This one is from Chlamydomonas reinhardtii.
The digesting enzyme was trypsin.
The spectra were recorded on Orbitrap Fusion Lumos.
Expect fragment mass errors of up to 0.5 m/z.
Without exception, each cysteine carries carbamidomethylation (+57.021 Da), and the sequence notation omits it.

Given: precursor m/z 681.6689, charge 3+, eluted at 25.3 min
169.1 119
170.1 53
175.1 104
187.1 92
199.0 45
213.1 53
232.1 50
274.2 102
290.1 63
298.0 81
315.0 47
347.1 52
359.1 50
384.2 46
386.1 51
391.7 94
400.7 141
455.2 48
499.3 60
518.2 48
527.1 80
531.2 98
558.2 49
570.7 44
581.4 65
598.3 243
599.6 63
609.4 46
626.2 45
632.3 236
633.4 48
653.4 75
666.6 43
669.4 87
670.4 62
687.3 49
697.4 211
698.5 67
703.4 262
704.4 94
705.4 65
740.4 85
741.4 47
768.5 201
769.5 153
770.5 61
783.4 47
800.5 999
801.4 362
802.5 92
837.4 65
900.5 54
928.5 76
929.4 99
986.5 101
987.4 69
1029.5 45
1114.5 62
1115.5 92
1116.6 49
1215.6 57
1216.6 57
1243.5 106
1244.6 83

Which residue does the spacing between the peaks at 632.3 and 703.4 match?
gap=71.1; residue=alanine (A); residue mass=71.0

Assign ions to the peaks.
  175.1 y1
  274.2 y2
  531.2 y4
  632.3 y5
  703.4 y6
  800.5 y7
  400.7 y7 2+
  929.4 y8
  986.5 y9
  1115.5 y10
  499.3 b5
  598.3 b6
  697.4 b7
  768.5 b8
  928.5 b9
  1114.5 b11
  1243.5 b12
  783.4 y7-NH3
  581.4 b6-NH3
  669.4 a7
  740.4 a8
  633.4 y5 isotope
  698.5 b7 isotope
  704.4 y6 isotope
  801.4 y7 isotope
  987.4 y9 isotope
  1116.6 y10 isotope
  1244.6 b12 isotope

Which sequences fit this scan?
  DGGRLVVACEGEPATQEVR | 0.99

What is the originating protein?
Choice-of-anchor I domain-containing protein (CHLRE_08g359300v5, A8JGF3), residues 178 to 196.

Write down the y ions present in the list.
y1, y2, y4, y5, y6, y7, y8, y9 and y10.